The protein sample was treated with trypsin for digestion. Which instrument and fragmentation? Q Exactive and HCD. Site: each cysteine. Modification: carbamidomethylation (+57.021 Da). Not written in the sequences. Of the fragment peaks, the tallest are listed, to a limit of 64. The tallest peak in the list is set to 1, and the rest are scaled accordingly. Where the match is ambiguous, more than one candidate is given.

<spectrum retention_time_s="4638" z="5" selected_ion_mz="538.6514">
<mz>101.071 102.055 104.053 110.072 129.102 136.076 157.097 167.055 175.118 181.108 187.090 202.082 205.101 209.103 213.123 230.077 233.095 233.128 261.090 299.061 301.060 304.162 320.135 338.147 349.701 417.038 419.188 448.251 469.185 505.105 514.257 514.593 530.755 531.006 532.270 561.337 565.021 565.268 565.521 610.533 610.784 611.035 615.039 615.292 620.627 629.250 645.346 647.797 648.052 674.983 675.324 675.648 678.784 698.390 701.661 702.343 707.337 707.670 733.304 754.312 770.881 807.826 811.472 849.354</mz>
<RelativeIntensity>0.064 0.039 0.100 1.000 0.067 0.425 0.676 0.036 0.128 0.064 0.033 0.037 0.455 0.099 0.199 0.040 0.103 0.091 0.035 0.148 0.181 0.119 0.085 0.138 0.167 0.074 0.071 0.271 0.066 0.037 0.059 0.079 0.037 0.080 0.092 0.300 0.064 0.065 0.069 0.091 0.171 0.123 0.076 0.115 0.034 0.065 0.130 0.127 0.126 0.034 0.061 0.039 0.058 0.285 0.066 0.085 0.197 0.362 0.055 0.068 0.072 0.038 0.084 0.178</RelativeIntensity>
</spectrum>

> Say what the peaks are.
y1 175.118; y4 448.251; y5 561.337; y6 698.390; y6 2+ 349.701; y7 811.472; y12 2+ 702.343; y13 2+ 770.881; y13 3+ 514.257; y16 3+ 620.627; y17 3+ 674.983; y18 3+ 707.337; b2 233.095; b15-H2O 2+ 849.354; a2 205.101; internal AH-CO 181.108; internal NS 202.082; internal AH 209.103; internal ME 261.090; internal EAH-H2O 320.135; internal EAH 338.147; internal MEAH 469.185; E immonium 102.055; M immonium 104.053; H immonium 110.072; Y immonium 136.076; y13 3+ isotope 514.593; y17 3+ isotope 675.324; y18 3+ isotope 707.670

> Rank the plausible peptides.
1) TMEAHPYSTMHNSNNYLHLSVSR - 0.99

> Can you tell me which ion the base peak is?
m/z 110.072 represents H immonium, namely the immonium ion of histidine.

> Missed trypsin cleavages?
No site was missed.

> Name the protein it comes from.
Complement C3 (C3, P01027), residues 440 to 462.